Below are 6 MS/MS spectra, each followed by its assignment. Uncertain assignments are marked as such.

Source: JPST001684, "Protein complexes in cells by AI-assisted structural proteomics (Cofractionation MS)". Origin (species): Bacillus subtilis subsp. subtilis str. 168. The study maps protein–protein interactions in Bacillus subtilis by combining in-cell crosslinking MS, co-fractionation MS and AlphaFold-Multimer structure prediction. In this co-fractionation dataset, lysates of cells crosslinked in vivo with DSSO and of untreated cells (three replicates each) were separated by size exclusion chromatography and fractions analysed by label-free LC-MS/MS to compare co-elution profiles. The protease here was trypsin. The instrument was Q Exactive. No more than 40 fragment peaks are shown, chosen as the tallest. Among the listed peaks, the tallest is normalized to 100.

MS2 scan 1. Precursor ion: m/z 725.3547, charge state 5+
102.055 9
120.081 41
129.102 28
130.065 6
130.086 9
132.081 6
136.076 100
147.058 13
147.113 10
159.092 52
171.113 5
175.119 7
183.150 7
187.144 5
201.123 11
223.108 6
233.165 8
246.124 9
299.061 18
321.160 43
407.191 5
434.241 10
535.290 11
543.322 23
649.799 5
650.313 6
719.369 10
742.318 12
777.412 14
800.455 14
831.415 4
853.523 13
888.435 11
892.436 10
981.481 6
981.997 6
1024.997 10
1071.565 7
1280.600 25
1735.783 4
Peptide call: KYN[+0.9840]GGGHPLASGASIYSWDEADRILADLETLC[+71.0371]K
Assignment confidence: 0.85
From protein: Bifunctional oligoribonuclease and PAP phosphatase NrnA (nrnA, O34600) | Position in protein: 278-310 | Species: Bacillus subtilis
Interpreted peaks: 102.055 imm E, 129.102 y1-H2O, 130.086 y1-NH3, 136.076 imm Y, 147.113 y1, 159.092 imm W, 201.123 SI internal, 321.160 y2, 407.191 b3, 434.241 y3, 535.290 y4, 649.799 b14²⁺, 777.412 y6, 888.435 y15²⁺, 892.436 y7, 981.481 y16²⁺, 1024.997 y17²⁺, 1280.600 b14-H2O

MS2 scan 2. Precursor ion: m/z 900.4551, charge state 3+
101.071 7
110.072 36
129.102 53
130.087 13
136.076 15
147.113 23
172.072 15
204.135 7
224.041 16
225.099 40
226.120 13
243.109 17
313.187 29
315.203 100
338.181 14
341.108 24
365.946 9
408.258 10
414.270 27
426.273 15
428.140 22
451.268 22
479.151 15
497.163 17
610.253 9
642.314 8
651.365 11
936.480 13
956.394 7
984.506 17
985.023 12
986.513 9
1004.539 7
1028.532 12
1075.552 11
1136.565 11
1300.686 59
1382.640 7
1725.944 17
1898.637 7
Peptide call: QGGDSSIVDDPSKLPQAAYQIDVPAK
Assignment confidence: 0.90
Explained intensity: 65% | From protein: Pyrimidine-nucleoside phosphorylase (pdp, P39142) | Position in protein: 316-341 | Species: Bacillus subtilis
Interpreted peaks: 101.071 a1, 129.102 y1-H2O, 130.087 y1-NH3, 136.076 imm Y, 147.113 y1, 225.099 b3-H2O, 226.120 PQ internal, 243.109 b3, 313.187 y6-NH3²⁺, 315.203 y3, 341.108 b4-NH3, 414.270 y4, 426.273 PSKL internal, 428.140 b5-NH3, 956.394 b10-H2O, 986.513 y9-H2O, 1004.539 y9, 1300.686 y12, 1382.640 b14-NH3, 1725.944 y16

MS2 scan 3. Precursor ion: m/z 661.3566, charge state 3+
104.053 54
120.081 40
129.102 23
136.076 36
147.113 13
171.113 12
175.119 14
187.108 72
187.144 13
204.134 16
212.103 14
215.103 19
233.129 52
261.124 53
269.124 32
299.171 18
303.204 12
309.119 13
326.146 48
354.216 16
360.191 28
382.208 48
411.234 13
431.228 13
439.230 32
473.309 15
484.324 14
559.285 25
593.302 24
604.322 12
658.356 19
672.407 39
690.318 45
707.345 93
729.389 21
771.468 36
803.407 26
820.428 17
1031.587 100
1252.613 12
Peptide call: PNGIPNNLMPYVAQVAVGK
Assignment confidence: 0.99
Explained intensity: 86% | From protein: UDP-glucose 4-epimerase (galE, P55180) | Position in protein: 192-210 | Species: Bacillus subtilis
Interpreted peaks: 104.053 imm M, 129.102 y1-H2O, 136.076 imm Y, 147.113 y1, 171.113 GI internal, 187.108 y2-NH3, 204.134 y2, 212.103 b2, 233.129 PY-CO internal, 261.124 PY internal, 269.124 b3, 299.171 VAQ internal, 303.204 y3, 326.146 PNN internal, 354.216 a4, 360.191 PYV internal, 382.208 b4, 431.228 PYVA internal, 439.230 IPNN internal, 473.309 y5, 559.285 PYVAQ internal, 593.302 b6, 658.356 PYVAQV internal, 672.407 y7, 690.318 b7-NH3, 707.345 b7, 771.468 y8, 803.407 b8-NH3, 820.428 b8, 1031.587 y10

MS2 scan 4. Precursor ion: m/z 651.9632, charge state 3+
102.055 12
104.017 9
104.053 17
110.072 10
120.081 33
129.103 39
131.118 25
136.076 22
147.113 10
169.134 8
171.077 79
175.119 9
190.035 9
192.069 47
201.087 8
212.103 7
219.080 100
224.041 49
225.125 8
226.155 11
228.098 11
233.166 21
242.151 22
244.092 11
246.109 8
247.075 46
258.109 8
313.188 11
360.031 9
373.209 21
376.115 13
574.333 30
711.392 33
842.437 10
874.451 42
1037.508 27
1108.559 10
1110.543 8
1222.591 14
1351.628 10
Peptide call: DMEAGVENAYYHSIANR(me)
Assignment confidence: 0.45
Interpreted peaks: 102.055 imm E, 104.053 imm M, 110.072 imm H, 136.076 imm Y, 201.087 EA internal, 219.080 a2, 244.092 EN internal, 247.075 b2, 258.109 EAG internal, 376.115 b3, 574.333 y5, 711.392 y6, 874.451 y7, 1037.508 y8, 1108.559 y9, 1222.591 y10, 1351.628 y11

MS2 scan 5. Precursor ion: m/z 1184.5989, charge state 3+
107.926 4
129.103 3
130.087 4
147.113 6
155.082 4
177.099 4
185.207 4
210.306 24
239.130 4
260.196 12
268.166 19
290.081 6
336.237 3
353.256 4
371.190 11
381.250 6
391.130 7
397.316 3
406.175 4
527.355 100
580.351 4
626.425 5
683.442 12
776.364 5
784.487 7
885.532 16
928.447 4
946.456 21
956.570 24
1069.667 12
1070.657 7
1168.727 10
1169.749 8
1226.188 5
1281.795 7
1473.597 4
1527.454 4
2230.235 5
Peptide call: LEQYGGQAVSSIEELM[+15.9949]ETC[+71.0371]DIVIATTGVPGLIK
Assignment confidence: 0.90
From protein: NAD-dependent malic enzyme 1 (mleA, P54572) | Position in protein: 300-332 | Species: Bacillus subtilis
Interpreted peaks: 129.103 y1-H2O, 130.087 y1-NH3, 147.113 y1, 155.082 PG internal, 260.196 y2, 268.166 PGL internal, 290.081 C[+71.0371]D internal, 371.190 b3, 381.250 PGLI internal, 391.130 TC[+71.0371]D internal, 527.355 y5, 626.425 y6, 683.442 y7, 776.364 b7, 784.487 y8, 885.532 y9, 928.447 b9-H2O, 946.456 b9, 956.570 y10, 1069.667 y11, 1168.727 y12, 1281.795 y13

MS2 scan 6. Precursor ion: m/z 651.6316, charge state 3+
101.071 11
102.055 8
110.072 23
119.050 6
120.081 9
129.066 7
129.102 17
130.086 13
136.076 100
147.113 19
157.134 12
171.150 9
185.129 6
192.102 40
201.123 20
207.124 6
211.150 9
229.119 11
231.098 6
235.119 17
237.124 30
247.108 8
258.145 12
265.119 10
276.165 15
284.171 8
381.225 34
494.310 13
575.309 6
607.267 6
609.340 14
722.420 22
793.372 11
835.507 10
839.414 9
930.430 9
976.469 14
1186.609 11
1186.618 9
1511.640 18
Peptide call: unassigned